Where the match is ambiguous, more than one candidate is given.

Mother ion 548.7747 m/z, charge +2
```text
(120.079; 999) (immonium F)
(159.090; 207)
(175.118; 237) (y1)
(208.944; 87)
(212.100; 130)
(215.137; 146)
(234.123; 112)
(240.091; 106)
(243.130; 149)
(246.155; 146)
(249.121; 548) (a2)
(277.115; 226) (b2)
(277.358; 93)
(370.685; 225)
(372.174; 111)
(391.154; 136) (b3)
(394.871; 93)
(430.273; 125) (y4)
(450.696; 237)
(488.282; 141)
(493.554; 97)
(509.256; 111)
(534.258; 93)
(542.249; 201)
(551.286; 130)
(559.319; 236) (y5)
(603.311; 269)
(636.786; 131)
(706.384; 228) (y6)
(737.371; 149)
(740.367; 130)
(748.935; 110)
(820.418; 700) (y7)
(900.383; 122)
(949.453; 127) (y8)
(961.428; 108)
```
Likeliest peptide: FENFEAAIR [0.99]
Modified residues: none
Molecular formula: C50H73N13O15
Monoisotopic mass: 1095.5349 Da
Bond coverage: 6 of 8

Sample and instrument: Enzyme: trypsin. Instrument: Orbitrap Exploris 480 (fragmentation by HCD).